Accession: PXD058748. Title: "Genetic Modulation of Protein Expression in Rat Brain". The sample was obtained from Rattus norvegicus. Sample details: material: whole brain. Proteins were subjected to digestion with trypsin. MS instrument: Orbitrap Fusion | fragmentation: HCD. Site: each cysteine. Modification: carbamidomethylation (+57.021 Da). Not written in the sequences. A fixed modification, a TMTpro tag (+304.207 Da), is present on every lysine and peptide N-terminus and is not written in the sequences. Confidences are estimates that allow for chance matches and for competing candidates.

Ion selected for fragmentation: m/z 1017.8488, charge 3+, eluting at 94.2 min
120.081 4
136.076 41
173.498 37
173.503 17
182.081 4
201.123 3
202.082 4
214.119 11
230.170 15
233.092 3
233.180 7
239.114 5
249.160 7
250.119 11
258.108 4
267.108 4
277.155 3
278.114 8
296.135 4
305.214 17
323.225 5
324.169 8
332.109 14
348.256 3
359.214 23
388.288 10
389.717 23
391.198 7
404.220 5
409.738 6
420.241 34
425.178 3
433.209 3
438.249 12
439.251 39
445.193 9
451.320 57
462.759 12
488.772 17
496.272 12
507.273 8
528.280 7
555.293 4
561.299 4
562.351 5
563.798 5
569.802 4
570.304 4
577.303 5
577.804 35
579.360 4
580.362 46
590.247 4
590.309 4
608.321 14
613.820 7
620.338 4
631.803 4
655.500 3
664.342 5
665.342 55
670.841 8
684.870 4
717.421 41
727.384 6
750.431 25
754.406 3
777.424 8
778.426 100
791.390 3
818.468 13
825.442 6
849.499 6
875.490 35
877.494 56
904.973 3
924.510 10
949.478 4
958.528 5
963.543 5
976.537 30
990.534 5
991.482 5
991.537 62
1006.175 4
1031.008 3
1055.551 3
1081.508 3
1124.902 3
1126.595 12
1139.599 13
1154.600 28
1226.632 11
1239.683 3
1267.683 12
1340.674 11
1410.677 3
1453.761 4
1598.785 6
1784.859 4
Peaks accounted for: imm Y at 136.08; internal-NS at 202.08; internal-VN at 214.12; internal-TH at 239.11; internal-YL-CO at 249.16; internal-NY-CO at 250.12; internal-HE at 267.11; internal-YL at 277.16; internal-NY at 278.11; internal-GTH at 296.14; tag ion at 305.21; internal-TDD at 332.11; y3^2 at 359.21; internal-NYL at 391.20; y4^2 at 409.74; b1 at 420.24; internal-GTHE at 425.18; y5^2 at 438.25; internal-LTDD at 445.19; y1 at 451.32; y6^2 at 488.77; b2 at 507.27; y7-H2O^2 at 561.30; y2-H2O at 562.35; y7^2 at 570.30; y2 at 580.36; b3-H2O at 590.31; b3 at 608.32; y8^2 at 613.82; b4 at 665.34; y9^2 at 670.84; y3 at 717.42; y10^2 at 727.38; a5 at 750.43; b5 at 778.43; y4 at 818.47; a6 at 849.50; y5 at 875.49; b6 at 877.49; y14^2 at 949.48; y6-H2O at 958.53; a7 at 963.54; y6 at 976.54; b7 at 991.54; y15^2 at 1031.01; y7 at 1139.60; b8 at 1154.60; y8 at 1226.63; a9 at 1239.68; b9 at 1267.68; y9 at 1340.67; y10 at 1453.76; b12 at 1598.79; y13 at 1784.86
Likeliest peptide: DSTGLVNYLTDDLNSYTGTHEK
Match probability: 0.99
Modifications: only the fixed ones | Calculated monoisotopic mass: 3050.5330 Da | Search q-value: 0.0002 | Stretches of unproven order: T10-D12